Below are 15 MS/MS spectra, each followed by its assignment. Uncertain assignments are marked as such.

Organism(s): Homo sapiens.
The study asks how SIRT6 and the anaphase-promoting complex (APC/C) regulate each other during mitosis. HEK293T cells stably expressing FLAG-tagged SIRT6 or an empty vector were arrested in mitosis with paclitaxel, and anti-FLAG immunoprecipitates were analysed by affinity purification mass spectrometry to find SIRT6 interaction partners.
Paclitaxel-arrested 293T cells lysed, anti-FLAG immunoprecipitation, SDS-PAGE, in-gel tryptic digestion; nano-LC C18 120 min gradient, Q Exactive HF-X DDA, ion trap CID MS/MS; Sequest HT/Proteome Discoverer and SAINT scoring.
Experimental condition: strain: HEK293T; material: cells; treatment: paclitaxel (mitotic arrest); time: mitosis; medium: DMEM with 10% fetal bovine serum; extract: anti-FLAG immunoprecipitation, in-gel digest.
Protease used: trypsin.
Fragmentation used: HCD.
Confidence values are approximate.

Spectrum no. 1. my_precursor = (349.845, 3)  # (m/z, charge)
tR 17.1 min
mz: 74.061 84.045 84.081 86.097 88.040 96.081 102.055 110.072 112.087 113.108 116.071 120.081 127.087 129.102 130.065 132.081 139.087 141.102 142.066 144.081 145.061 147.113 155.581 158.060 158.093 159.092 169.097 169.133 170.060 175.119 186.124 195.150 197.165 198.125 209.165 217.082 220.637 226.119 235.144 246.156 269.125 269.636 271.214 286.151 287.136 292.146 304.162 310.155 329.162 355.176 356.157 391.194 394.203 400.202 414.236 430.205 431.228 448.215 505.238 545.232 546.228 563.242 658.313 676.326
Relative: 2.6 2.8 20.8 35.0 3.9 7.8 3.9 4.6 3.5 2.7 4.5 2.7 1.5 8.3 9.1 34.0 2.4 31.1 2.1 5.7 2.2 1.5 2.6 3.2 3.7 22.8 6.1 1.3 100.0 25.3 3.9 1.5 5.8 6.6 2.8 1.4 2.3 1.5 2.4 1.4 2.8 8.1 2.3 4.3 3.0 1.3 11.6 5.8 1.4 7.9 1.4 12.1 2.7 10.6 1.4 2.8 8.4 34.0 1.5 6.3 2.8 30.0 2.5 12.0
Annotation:
m/z 175.119: y1
m/z 304.162: y2
m/z 217.082: b2
m/z 430.205: b4
m/z 158.093: y1-NH3
m/z 286.151: y2-H2O
m/z 287.136: y2-NH3
m/z 658.313: y6-NH3
m/z 355.176: b3-H2O
m/z 356.157: b3-NH3
m/z 84.045: E-H2O immonium
m/z 84.081: K-NH3 immonium
m/z 102.055: E immonium
m/z 112.087: R-NH3 immonium
Candidate: SERGEKGER (favoured, 80%)

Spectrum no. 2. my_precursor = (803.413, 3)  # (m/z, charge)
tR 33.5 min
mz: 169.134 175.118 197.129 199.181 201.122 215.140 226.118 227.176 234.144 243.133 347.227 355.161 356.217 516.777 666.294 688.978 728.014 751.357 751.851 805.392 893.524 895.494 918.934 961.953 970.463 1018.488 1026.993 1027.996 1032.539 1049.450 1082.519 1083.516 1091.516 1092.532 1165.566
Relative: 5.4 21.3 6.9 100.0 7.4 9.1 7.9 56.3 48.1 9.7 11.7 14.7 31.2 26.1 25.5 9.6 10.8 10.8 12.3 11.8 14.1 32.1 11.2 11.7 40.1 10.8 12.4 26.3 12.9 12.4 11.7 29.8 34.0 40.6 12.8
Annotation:
m/z 234.144: y2
m/z 347.227: y3
m/z 895.494: y8
m/z 1032.539: y9
m/z 516.777: y9 2+
m/z 805.392: y14 2+
m/z 970.463: y17 2+
m/z 1026.993: y18 2+
m/z 1091.516: y19 2+
m/z 728.014: y19 3+
m/z 227.176: b2
m/z 356.217: b3
m/z 961.953: y17-NH3 2+
m/z 1018.488: y18-NH3 2+
m/z 1082.519: y19-H2O 2+
m/z 199.181: a2
m/z 201.122: int(LS)
m/z 215.140: int(IE-CO)
m/z 243.133: int(IE)
Candidate: LIELSDKYNNGEHGQYSLLSK (probable, 90%)

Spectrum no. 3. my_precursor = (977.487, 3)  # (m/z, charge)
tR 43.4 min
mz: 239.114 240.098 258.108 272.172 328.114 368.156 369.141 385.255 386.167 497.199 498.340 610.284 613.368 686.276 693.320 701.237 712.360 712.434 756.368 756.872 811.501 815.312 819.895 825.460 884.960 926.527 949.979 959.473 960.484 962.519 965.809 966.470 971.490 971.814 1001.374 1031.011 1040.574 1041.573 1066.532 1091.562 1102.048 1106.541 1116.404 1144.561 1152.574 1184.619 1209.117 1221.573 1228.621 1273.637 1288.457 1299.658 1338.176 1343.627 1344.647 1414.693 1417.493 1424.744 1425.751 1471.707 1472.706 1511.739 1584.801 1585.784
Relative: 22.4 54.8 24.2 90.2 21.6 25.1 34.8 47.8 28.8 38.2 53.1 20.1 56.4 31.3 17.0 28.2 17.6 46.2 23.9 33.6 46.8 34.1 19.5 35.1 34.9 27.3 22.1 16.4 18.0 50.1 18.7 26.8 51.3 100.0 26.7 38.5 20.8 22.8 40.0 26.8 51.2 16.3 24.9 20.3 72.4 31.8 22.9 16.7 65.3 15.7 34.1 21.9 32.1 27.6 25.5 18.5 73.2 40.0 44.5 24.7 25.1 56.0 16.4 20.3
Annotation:
m/z 825.460: y7
m/z 962.519: y8
m/z 1091.562: y9
m/z 1228.621: y10
m/z 1471.707: y12
m/z 1584.801: y13
m/z 884.960: y15 2+
m/z 1031.011: y17 2+
m/z 1066.532: y18 2+
m/z 1102.048: y19 2+
m/z 1152.574: y20 2+
m/z 1209.117: y21 2+
m/z 386.167: b3
m/z 239.114: b2-H2O
m/z 240.098: b2-NH3
m/z 368.156: b3-H2O
m/z 369.141: b3-NH3
m/z 497.199: b4-NH3
m/z 610.284: b5-NH3
m/z 971.490: precursor-H2O 3+
m/z 971.814: precursor-NH3 3+
m/z 258.108: int(QE)
m/z 1472.706: y12 M+1
Candidate: QQEQLTAAYEALLQDHEHLGTLHER (secure, 99%)

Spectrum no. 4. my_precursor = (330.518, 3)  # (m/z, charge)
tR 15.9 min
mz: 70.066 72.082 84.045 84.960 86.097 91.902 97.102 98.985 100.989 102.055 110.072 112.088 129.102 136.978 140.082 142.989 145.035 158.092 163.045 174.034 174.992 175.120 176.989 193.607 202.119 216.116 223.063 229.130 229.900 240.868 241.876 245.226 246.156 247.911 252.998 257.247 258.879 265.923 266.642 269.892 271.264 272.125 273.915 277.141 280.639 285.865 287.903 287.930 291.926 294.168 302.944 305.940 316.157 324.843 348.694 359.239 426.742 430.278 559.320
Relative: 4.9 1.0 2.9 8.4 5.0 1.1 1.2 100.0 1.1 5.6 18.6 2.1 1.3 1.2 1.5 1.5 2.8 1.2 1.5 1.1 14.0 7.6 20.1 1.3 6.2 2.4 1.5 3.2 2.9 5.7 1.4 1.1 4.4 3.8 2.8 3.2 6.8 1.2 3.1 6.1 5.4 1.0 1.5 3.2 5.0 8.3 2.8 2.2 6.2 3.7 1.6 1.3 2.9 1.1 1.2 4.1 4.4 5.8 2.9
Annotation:
m/z 175.120: y1
m/z 246.156: y2
m/z 359.239: y3
m/z 430.278: y4
m/z 559.320: y5
m/z 348.694: y6 2+
m/z 426.742: y7 2+
m/z 294.168: b2
m/z 216.116: b3 2+
m/z 280.639: b4 2+
m/z 316.157: b5 2+
m/z 158.092: y1-NH3
m/z 229.130: y2-NH3
m/z 277.141: b2-NH3
m/z 272.125: b4-NH3 2+
m/z 324.843: precursor-NH3 3+
m/z 84.045: E-H2O immonium
m/z 86.097: L/I immonium
m/z 102.055: E immonium
m/z 110.072: H immonium
m/z 112.088: R-NH3 immonium
Candidate: HRHEALAR (secure, 99%)

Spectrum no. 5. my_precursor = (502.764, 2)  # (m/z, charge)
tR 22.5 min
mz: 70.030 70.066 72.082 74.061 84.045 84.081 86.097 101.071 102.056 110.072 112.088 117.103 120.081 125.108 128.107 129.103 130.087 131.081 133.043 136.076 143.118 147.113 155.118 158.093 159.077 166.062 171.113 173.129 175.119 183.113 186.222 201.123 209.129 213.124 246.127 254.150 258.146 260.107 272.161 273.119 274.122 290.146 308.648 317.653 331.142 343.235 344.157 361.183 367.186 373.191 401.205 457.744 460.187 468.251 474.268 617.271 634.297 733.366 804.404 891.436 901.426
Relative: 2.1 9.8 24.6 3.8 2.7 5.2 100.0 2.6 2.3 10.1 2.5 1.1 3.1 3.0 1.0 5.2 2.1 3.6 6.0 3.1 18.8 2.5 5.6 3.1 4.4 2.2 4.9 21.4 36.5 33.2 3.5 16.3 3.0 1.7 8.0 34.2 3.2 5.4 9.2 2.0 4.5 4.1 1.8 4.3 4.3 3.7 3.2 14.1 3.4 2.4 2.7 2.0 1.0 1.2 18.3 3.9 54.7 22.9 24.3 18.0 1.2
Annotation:
m/z 175.119: y1
m/z 290.146: y2
m/z 361.183: y3
m/z 474.268: y4
m/z 634.297: y5
m/z 317.653: y5 2+
m/z 733.366: y6
m/z 367.186: y6 2+
m/z 804.404: y7
m/z 891.436: y8
m/z 201.123: b2
m/z 272.161: b3
m/z 158.093: y1-NH3
m/z 273.119: y2-NH3
m/z 344.157: y3-NH3
m/z 617.271: y5-NH3
m/z 308.648: y5-H2O 2+
m/z 183.113: b2-H2O
m/z 254.150: b3-H2O
m/z 173.129: a2
m/z 131.081: int(SA-CO)
m/z 143.118: int(AV-CO)
m/z 159.077: int(SA)
m/z 171.113: int(AV)
m/z 246.127: int(C(cam)I-CO)
m/z 258.146: int(SAV)
m/z 260.107: int(VC(cam))
m/z 274.122: int(C(cam)I)
m/z 331.142: int(AVC(cam))
m/z 373.191: int(VC(cam)I)
m/z 460.187: int(C(cam)IAD)
m/z 72.082: V immonium
m/z 86.097: L/I immonium
m/z 112.088: R-NH3 immonium
m/z 133.043: C(cam) immonium
Candidate: LSAVC(cam)IADR (secure, 99%)

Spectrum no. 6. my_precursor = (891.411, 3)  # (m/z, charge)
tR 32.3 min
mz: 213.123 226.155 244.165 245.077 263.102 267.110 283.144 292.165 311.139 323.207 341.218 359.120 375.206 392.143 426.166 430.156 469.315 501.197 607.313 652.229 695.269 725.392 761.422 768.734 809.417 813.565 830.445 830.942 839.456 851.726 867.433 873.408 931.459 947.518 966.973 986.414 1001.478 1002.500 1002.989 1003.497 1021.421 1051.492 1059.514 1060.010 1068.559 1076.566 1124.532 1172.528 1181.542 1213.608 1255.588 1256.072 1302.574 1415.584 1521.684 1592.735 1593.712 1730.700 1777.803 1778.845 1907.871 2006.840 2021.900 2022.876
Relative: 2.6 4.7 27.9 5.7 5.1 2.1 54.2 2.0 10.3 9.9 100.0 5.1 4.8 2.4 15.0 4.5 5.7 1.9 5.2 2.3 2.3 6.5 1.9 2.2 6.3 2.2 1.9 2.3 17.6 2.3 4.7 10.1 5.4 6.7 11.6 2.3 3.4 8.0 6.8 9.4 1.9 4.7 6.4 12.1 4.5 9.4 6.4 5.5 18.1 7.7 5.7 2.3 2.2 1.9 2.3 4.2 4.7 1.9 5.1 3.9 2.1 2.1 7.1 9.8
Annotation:
m/z 244.165: y2
m/z 341.218: y3
m/z 469.315: y4
m/z 761.422: y6
m/z 947.518: y8
m/z 1076.566: y9
m/z 1213.608: y10
m/z 607.313: y10 2+
m/z 809.417: y13 2+
m/z 931.459: y15 2+
m/z 966.973: y16 2+
m/z 1002.500: y17 2+
m/z 1059.514: y18 2+
m/z 1181.542: y20 2+
m/z 311.139: b2
m/z 426.166: b3
m/z 226.155: y2-H2O
m/z 323.207: y3-H2O
m/z 1172.528: y20-H2O 2+
m/z 652.229: b5-NH3
m/z 283.144: a2
m/z 245.077: int(DE)
m/z 263.102: int(FD)
m/z 267.110: int(HE)
m/z 292.165: int(YK)
m/z 359.120: int(DEN)
m/z 392.143: int(FDE)
m/z 430.156: int(DENA)
m/z 1060.010: y18 2+ M+1
Candidate: YFDENAAEDFEKHESVEYKPPK (secure, 99%)

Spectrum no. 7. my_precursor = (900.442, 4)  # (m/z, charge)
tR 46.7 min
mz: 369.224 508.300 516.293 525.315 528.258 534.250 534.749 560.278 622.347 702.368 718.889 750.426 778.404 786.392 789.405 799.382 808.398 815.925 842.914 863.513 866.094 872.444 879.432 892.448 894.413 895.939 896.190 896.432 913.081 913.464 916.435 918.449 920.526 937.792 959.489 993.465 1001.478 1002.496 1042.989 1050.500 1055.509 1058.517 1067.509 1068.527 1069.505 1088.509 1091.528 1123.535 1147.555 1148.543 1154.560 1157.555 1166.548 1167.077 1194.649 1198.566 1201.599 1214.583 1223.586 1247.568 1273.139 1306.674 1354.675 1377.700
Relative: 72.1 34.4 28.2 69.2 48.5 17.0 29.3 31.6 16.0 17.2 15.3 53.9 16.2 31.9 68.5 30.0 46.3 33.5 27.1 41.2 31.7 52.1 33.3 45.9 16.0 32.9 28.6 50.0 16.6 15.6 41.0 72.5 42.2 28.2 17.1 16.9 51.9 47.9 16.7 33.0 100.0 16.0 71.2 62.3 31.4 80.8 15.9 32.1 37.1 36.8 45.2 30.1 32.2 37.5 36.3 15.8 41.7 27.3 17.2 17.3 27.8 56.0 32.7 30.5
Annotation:
m/z 369.224: y3
m/z 516.293: y4
m/z 702.368: y5
m/z 789.405: y6
m/z 918.449: y7
m/z 1055.509: y8
m/z 528.258: y8 2+
m/z 1154.560: y9
m/z 1354.675: y11
m/z 1042.989: y17 2+
m/z 525.315: b5
m/z 750.426: b7
m/z 863.513: b8
m/z 920.526: b9
m/z 1306.674: b13
m/z 1377.700: b14
m/z 808.398: b16 2+
m/z 1058.517: b20 2+
m/z 1166.548: b22 2+
m/z 842.914: b17-H2O 2+
m/z 1157.555: b22-H2O 2+
m/z 1214.583: b23-NH3 2+
m/z 895.939: precursor-H2O 4+
m/z 896.190: precursor-NH3 4+
Candidate: RLSPAPQLGPSSDAHTSYYSESLVHESWFPPR (secure, 99%)

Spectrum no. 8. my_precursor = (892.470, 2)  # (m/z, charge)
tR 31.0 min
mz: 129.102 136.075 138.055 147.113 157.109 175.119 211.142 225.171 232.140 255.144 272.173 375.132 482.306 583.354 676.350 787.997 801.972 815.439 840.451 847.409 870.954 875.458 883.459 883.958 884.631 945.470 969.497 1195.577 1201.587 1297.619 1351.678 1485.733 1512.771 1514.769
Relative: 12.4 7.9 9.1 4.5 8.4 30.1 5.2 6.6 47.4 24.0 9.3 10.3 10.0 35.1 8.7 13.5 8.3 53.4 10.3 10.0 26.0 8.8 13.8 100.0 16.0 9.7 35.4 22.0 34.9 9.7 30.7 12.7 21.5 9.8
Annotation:
m/z 175.119: y1
m/z 272.173: y2
m/z 482.306: y4
m/z 583.354: y5
m/z 840.451: y7
m/z 969.497: y8
m/z 1351.678: y12
m/z 676.350: y12 2+
m/z 1514.769: y13
m/z 815.439: b7
m/z 1201.587: b10
m/z 1512.771: b13
m/z 157.109: y1-H2O
m/z 255.144: y2-NH3
m/z 883.459: precursor-H2O 2+
m/z 883.958: precursor-NH3 2+
m/z 211.142: int(PL)
m/z 136.075: Y immonium
Candidate: RLYPAVDEQETPLPR (secure, 99%)

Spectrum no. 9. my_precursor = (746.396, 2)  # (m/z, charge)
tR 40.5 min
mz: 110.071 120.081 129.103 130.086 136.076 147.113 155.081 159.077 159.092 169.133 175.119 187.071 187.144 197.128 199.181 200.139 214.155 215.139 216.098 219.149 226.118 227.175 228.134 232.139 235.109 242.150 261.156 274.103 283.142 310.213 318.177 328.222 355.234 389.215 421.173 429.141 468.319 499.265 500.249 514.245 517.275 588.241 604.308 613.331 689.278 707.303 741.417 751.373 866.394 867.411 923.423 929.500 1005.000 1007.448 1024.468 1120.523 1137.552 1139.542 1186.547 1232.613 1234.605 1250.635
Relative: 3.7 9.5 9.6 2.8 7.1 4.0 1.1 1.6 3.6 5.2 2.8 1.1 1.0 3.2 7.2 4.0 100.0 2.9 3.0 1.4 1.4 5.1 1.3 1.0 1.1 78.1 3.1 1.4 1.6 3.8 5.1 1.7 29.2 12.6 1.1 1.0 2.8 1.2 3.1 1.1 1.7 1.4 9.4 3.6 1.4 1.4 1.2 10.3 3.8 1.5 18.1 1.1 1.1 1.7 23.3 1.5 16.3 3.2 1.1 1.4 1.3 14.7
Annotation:
m/z 147.113: y1
m/z 923.423: y7
m/z 1024.468: y8
m/z 1137.552: y9
m/z 1250.635: y10
m/z 242.150: b2
m/z 355.234: b3
m/z 468.319: b4
m/z 129.103: y1-H2O
m/z 130.086: y1-NH3
m/z 1007.448: y8-NH3
m/z 1120.523: y9-NH3
m/z 1232.613: y10-H2O
m/z 214.155: a2
m/z 187.144: int(IT-CO)
m/z 197.128: int(IT-H2O)
m/z 199.181: int(LI-CO)
m/z 215.139: int(IT)
m/z 227.175: int(LI)
m/z 235.109: int(AY)
m/z 310.213: int(LIT-H2O)
m/z 328.222: int(LIT)
m/z 110.071: H immonium
m/z 120.081: F immonium
m/z 136.076: Y immonium
Candidate: LQLITHAYFEEK (probable, 90%)

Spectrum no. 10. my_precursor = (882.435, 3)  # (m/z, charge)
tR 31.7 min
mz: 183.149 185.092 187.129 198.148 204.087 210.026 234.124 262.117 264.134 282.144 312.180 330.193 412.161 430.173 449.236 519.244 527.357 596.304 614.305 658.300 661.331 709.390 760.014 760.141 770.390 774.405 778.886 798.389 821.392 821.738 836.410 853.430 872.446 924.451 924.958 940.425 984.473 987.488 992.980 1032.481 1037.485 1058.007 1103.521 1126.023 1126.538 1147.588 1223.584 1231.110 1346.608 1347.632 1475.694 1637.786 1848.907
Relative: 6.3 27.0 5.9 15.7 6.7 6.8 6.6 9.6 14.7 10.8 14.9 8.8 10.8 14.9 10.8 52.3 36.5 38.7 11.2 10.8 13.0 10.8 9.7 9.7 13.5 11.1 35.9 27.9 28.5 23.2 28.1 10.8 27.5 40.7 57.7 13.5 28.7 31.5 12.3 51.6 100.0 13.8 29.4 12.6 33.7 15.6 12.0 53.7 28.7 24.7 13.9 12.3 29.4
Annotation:
m/z 312.180: y2
m/z 449.236: y3
m/z 596.304: y4
m/z 709.390: y5
m/z 872.446: y6
m/z 1032.481: y7
m/z 1103.521: y8
m/z 1346.608: y10
m/z 1637.786: y12
m/z 924.451: y14 2+
m/z 992.980: y15 2+
m/z 1126.023: y17 2+
m/z 1231.110: y19 2+
m/z 185.092: b2
m/z 282.144: b3
m/z 661.331: b6
m/z 798.389: b7
m/z 984.473: y15-NH3 2+
m/z 264.134: b3-H2O
m/z 770.390: a7
m/z 614.305: int(PLHEH)
m/z 924.958: y14 2+ M+1
Candidate: SPPLHEHPLYKDQAC(cam)YIFHHR (secure, 99%)

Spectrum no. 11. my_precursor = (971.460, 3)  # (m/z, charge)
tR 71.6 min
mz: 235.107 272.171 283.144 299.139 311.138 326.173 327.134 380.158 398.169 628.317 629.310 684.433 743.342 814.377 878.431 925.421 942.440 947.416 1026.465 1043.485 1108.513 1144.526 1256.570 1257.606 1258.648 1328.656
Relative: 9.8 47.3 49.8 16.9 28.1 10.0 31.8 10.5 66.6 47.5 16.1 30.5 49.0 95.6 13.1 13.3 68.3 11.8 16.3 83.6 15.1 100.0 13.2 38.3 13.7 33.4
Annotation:
m/z 272.171: y2
m/z 628.317: y5
m/z 743.342: y6
m/z 814.377: y7
m/z 942.440: y8
m/z 1043.485: y9
m/z 1144.526: y10
m/z 1257.606: y11
m/z 629.310: y11 2+
m/z 1328.656: y12
m/z 311.138: b2
m/z 398.169: b3
m/z 925.421: y8-NH3
m/z 1026.465: y9-NH3
m/z 380.158: b3-H2O
m/z 283.144: a2
m/z 235.107: int(FS)
Candidate: YFSFFC(cam)YQLNTLALTTQADQNNPR (probable, 90%)

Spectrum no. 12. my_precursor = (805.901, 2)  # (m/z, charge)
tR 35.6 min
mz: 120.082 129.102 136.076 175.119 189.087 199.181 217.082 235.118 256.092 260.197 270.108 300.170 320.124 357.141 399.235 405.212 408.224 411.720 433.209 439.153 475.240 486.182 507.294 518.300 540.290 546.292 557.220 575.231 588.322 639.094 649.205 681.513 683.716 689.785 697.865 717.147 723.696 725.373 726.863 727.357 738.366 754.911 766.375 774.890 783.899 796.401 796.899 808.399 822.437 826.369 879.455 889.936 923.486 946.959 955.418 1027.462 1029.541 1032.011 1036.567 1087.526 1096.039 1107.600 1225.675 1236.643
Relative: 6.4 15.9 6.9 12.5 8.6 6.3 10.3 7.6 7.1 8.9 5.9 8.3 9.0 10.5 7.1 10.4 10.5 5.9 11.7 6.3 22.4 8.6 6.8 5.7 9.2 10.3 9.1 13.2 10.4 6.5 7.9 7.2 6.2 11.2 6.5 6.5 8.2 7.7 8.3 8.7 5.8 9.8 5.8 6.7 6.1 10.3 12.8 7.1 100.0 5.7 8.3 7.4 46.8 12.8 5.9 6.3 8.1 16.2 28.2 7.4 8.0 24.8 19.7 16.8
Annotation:
m/z 175.119: y1
m/z 475.240: y3
m/z 588.322: y4
m/z 725.373: y5
m/z 822.437: y6
m/z 923.486: y7
m/z 1036.567: y8
m/z 1107.600: y9
m/z 1236.643: y10
m/z 697.865: y12 2+
m/z 217.082: b2
m/z 575.231: b6
m/z 256.092: b3-H2O
m/z 357.141: b4-H2O
m/z 486.182: b5-H2O
m/z 557.220: b6-H2O
m/z 189.087: a2
m/z 796.899: precursor-H2O 2+
m/z 235.118: int(PH)
m/z 300.170: int(IW)
Candidate: DTGTEALTPHIWNR (secure, 99%)

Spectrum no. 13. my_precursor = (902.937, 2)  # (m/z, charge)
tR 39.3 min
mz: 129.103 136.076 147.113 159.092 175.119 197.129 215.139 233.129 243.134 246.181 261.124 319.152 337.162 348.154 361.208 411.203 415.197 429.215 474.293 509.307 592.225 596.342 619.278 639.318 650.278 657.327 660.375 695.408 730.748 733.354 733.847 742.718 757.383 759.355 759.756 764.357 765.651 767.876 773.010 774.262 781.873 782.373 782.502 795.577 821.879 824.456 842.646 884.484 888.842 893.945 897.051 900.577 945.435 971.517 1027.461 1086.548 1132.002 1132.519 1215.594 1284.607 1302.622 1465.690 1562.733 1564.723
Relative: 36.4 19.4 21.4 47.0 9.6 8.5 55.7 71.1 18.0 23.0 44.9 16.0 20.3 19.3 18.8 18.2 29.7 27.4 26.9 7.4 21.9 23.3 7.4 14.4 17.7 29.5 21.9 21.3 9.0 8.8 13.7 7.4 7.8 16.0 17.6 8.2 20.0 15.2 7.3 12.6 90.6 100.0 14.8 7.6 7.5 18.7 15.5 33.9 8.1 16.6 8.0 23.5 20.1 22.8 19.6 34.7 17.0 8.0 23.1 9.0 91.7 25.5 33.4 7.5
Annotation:
m/z 147.113: y1
m/z 509.307: y4
m/z 596.342: y5
m/z 695.408: y6
m/z 824.456: y7
m/z 971.517: y8
m/z 1086.548: y9
m/z 1215.594: y10
m/z 1302.622: y11
m/z 1465.690: y12
m/z 733.354: y12 2+
m/z 1562.733: y13
m/z 781.873: y13 2+
m/z 243.134: b2
m/z 129.103: y1-H2O
m/z 1284.607: y11-H2O
m/z 215.139: a2
m/z 893.945: precursor-H2O 2+
m/z 348.154: int(PYS)
m/z 592.225: int(PYSED)
m/z 136.076: Y immonium
m/z 782.373: y13 2+ M+1
Candidate: EIPYSEDFEVSSFKK (secure, 99%)

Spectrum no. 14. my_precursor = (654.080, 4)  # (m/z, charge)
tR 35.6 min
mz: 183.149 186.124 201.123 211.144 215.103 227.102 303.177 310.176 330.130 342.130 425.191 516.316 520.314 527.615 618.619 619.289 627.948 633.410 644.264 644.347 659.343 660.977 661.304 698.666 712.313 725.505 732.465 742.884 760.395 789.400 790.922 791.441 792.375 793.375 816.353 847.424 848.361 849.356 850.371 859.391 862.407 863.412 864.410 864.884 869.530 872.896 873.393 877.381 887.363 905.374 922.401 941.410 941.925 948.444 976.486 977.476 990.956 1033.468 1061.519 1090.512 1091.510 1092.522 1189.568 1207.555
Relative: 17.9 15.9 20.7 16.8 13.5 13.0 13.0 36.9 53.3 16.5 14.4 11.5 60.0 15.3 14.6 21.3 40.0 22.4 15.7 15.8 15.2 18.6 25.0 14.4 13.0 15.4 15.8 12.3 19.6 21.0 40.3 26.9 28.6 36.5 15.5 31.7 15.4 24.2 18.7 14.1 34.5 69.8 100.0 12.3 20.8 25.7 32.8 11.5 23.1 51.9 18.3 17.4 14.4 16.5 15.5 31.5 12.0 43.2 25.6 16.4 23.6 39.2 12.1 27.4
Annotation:
m/z 310.176: y2
m/z 520.314: y4
m/z 732.465: y6
m/z 869.530: y7
m/z 790.922: y13 2+
m/z 527.615: y13 3+
m/z 644.264: b5
m/z 848.361: b7
m/z 905.374: b8
m/z 1033.468: b9
m/z 816.353: b14 2+
m/z 872.896: b15 2+
m/z 941.410: b16 2+
m/z 627.948: b16 3+
m/z 990.956: b17 2+
m/z 660.977: b17 3+
m/z 698.666: b18 3+
m/z 887.363: b8-H2O
m/z 877.381: a8
m/z 342.130: int(PED)
m/z 712.313: int(PEDEQL)
m/z 873.393: b15 2+ M+1
Candidate: EDNREFGGKPEDEQLHVLPLYK (probable, 90%)

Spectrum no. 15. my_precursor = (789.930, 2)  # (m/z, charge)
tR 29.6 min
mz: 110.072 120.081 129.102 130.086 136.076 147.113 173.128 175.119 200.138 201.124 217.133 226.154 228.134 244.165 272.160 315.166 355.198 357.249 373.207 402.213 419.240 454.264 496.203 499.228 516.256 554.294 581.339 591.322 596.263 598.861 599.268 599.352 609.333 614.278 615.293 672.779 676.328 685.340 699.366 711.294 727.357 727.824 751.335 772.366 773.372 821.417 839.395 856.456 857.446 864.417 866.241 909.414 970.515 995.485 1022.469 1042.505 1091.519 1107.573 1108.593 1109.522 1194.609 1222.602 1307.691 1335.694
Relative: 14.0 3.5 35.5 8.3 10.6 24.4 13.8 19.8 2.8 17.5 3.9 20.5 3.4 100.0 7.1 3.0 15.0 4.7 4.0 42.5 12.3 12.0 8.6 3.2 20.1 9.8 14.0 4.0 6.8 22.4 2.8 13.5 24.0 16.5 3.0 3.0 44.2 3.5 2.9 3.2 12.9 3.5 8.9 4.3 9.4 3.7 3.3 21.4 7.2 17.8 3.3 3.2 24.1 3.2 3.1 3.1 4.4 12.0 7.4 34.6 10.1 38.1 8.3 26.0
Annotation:
m/z 147.113: y1
m/z 244.165: y2
m/z 357.249: y3
m/z 970.515: y9
m/z 1107.573: y10
m/z 554.294: y10 2+
m/z 1307.691: y12
m/z 201.124: b2
m/z 272.160: b3
m/z 373.207: b4
m/z 609.333: b6
m/z 821.417: b8
m/z 995.485: b10
m/z 1109.522: b11
m/z 1222.602: b12
m/z 1335.694: b13
m/z 129.102: y1-H2O
m/z 130.086: y1-NH3
m/z 226.154: y2-H2O
m/z 856.456: y8-NH3
m/z 355.198: b4-H2O
m/z 454.264: b5-H2O
m/z 591.322: b6-H2O
m/z 402.213: b8-H2O 2+
m/z 1091.519: b11-H2O
m/z 173.128: a2
m/z 581.339: a6
m/z 1194.609: a12
m/z 200.138: int(NL-CO)
m/z 228.134: int(NL)
m/z 315.166: int(SNL)
m/z 614.278: int(PDSSNL)
m/z 110.072: H immonium
Candidate: SLATVHPDSSNLIPK (secure, 99%)